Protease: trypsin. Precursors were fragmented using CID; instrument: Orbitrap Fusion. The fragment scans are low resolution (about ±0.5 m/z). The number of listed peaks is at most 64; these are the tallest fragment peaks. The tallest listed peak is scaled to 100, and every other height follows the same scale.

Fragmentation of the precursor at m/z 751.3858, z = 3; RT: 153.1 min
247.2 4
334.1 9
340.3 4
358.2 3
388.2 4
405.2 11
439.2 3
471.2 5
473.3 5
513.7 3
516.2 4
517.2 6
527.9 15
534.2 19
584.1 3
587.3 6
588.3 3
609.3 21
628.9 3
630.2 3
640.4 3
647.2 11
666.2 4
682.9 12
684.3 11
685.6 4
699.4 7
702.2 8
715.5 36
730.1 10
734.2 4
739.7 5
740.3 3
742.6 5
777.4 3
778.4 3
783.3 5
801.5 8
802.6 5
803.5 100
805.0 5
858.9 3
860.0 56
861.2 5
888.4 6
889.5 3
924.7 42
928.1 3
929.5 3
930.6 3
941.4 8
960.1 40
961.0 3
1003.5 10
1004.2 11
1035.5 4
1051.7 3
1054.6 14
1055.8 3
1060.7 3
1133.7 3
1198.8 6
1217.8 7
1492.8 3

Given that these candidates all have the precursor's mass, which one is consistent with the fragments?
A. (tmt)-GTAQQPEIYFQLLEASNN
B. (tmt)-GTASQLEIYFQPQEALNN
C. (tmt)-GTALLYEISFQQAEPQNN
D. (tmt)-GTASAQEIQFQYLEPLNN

Chosen: A ((tmt)-GTAQQPEIYFQLLEASNN).

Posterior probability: 99%
Peaks accounted for: 803.5 [b_12++], 860.0 [b_13++], 924.7 [b_14++], 960.1 [b_15++], 715.5 [b_5], 609.3 [b_9++], 534.2 [y_5], 527.9 [b_8++], 1054.6 [b_8], 682.9 [b_10++], 405.2 [y_4], 647.2 [y_6], 1003.5 [b_16++], 334.1 [y_3], 941.4 [b_7], 1217.8 [b_9], 587.3 [b_4], 888.4 [y_8], 517.2 [y_5-NH3], 1035.5 [y_9], 516.2 [y_5-H2O], 388.2 [b_2], 247.2 [y_2], 1055.8 [b_8 isotope], 1060.7 [b_17++], 889.5 [y_8 isotope], 630.2 [y_6-NH3], 588.3 [b_4 isotope], 1492.8 [b_11]